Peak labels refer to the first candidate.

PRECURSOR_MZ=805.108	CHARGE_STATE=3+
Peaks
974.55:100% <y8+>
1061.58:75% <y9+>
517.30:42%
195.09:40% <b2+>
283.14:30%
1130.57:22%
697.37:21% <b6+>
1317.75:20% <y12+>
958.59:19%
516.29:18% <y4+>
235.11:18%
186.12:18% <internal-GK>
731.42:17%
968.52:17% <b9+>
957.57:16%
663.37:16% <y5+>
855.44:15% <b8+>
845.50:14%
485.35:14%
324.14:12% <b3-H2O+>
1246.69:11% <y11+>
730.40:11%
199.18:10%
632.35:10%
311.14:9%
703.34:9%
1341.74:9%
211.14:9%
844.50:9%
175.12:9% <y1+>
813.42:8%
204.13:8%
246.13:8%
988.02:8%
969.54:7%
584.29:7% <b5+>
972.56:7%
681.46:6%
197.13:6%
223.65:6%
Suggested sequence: HGFELLGTIQAGKSPTIFPMLR
Estimated probability: 99%
Theoretical neutral mass: 2412.2988 Da | Cleavages seen: 12 of 21 | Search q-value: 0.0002 | Protein: Acetyltransferase-like protein (NVIE_028850, A0A060HPV0) | Neutral mass: 2412.302 Da

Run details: Organism: Nitrososphaera viennensis EN76. Recorded for this sample: strain: EN76; material: cells; treatment: copper limitation (TETA chelator); time: 13 days; extract: TRIzol protein extract. Cleavage enzyme: trypsin. Measurements were performed with Q Exactive Plus as the instrument. The software merged each recognised isotope cluster into one peak at charge 1.